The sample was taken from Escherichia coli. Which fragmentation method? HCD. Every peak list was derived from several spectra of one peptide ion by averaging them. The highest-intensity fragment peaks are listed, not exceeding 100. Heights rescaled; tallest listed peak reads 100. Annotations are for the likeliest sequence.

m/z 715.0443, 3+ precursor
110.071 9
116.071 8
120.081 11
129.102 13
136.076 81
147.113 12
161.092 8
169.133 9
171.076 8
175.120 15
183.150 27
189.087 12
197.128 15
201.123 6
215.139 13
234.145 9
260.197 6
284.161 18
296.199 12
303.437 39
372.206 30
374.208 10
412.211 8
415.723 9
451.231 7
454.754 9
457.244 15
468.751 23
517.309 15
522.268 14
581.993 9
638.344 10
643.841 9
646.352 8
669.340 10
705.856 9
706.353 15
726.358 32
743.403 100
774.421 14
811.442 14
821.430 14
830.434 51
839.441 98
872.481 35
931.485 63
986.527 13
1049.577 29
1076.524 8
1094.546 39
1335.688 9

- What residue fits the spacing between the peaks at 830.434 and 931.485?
  The two peaks differ by 101.051; this matches threonine (T), residue mass 101.048.

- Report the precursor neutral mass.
  The calculation (m/z − 1.00728) × 3 returns 2142.111 Da.

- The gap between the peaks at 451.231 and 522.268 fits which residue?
  The gap equals 71.037 and corresponds to alanine (A), which has a residue mass of 71.037.

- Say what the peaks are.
    743.403 y6
  839.441 b8
  136.076 immonium Y
  931.485 y8
  830.434 y7
  1094.546 y9
  726.358 b7
  372.206 y6++
  1049.577 b10
  468.751 b9++
  457.244 y8-H2O++
  517.309 y4
  175.120 y1
  821.430 b8-H2O
  522.268 b5
  811.442 y14++
  215.139 a2
  189.087 TS internal
  120.081 immonium F
  669.340 b6
  374.208 PLY internal
  643.841 y11-H2O++
  415.723 y7++
  110.071 immonium H
  646.352 y5
  161.092 TS-CO internal
  171.076 TS-H2O internal
  451.231 b4

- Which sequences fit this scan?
  * ELAHAFGIPLYTSPEQITR: confident, 99%

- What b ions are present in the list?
  b4, b5, b6, b7, b8, b9 and b10.

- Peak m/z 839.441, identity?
  The ion observed at m/z 839.441 is b8. It represents the first 8 residues (ELAHAFGI), charge 1+.